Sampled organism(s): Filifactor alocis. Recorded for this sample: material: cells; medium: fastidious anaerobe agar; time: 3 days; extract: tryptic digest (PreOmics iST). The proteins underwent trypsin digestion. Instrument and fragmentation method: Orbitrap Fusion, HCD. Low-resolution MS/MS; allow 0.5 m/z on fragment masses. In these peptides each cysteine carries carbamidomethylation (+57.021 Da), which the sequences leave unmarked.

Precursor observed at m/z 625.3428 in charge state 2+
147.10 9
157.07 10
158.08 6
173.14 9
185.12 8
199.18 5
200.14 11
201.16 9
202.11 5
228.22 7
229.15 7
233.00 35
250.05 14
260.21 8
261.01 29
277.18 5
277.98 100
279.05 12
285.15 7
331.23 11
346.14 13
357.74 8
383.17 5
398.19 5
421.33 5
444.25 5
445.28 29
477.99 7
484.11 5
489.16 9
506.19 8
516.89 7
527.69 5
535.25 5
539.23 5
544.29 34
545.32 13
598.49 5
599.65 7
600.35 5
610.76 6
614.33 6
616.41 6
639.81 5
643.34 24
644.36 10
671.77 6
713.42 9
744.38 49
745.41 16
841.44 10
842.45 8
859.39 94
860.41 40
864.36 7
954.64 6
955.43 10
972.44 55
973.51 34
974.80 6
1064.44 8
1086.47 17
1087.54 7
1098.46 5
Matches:
1) YNIDTVVNALK | 99%
Molecular formula: C56H92N14O18
Precursor mass error: -0.3 ppm
Share of listed intensity explained: 68%
Bonds covered: 9 of 10
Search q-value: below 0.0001
Organism: Filifactor alocis
Observed mass: 1248.671 Da
Order not shown by the fragments: Y1-N2
Assignments:
147.10 9 y(1)
157.07 10 n/a
158.08 6 n/a
173.14 9 n/a
185.12 8 n/a
199.18 5 n/a
200.14 11 n/a
201.16 9 n/a
202.11 5 n/a
228.22 7 n/a
229.15 7 n/a
233.00 35 n/a
250.05 14 a(2)
260.21 8 y(2)
261.01 29 b(2)-17
277.18 5 n/a
277.98 100 b(2)
279.05 12 n/a
285.15 7 n/a
331.23 11 y(3)
346.14 13 n/a
357.74 8 n/a
383.17 5 n/a
398.19 5 n/a
421.33 5 n/a
444.25 5 n/a
445.28 29 y(4)
477.99 7 n/a
484.11 5 n/a
489.16 9 b(4)-17
506.19 8 b(4)
516.89 7 n/a
527.69 5 n/a
535.25 5 n/a
539.23 5 n/a
544.29 34 y(5)
545.32 13 y(5) iso1
598.49 5 n/a
599.65 7 n/a
600.35 5 n/a
610.76 6 n/a
614.33 6 n/a
616.41 6 precursor-18^2
639.81 5 n/a
643.34 24 y(6)
644.36 10 y(6) iso1
671.77 6 n/a
713.42 9 n/a
744.38 49 y(7)
745.41 16 y(7) iso1
841.44 10 y(8)-18
842.45 8 n/a
859.39 94 y(8)
860.41 40 y(8) iso1
864.36 7 n/a
954.64 6 y(9)-18
955.43 10 y(9)-17
972.44 55 y(9)
973.51 34 y(9) iso1
974.80 6 n/a
1064.44 8 n/a
1086.47 17 y(10) or b(10)-17
1087.54 7 n/a
1098.46 5 n/a